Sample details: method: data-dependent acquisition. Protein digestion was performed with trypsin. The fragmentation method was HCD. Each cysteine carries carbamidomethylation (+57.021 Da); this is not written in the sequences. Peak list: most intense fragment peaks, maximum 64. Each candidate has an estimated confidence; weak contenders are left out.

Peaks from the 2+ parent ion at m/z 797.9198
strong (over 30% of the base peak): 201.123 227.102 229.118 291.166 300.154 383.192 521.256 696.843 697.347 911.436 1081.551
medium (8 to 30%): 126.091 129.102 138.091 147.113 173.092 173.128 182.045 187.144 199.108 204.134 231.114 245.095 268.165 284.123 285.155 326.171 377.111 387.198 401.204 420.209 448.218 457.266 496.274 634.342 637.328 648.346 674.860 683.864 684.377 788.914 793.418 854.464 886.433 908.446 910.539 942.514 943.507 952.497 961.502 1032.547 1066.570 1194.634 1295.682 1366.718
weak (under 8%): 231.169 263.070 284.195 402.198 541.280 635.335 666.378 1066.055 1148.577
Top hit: DIATLK(+42.01)NYITESGK
How sure: good, 90%
Not ruled out: none
Chemical formula: C70H115N17O25; Mass error: +0.0 ppm; Backbone bonds with an ion: 10 of 13; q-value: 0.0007
Assignments:
K(ac)-NH3 immonium 126.091
y1-H2O 129.102
y1 147.113
internal-AT 173.092
a2 201.123
y2 204.134
b2 229.118
internal-LK(+42.01) 284.195
internal-K(+42.01)N 285.155
y3 291.166
b3 300.154
b4-H2O 383.192
b4 401.204
y4-H2O 402.198
y4 420.209
internal-K(+42.01)NY 448.218
b5-H2O 496.274
y5 521.256
y9++ 541.280
y6 634.342
y11++ 648.346
b6-H2O 666.378
y12-H2O++ 674.860
y12++ 683.864
parent-H2O++ 788.914
b8 961.502
y9 1081.551
y10 1194.634
y11 1295.682
y12 1366.718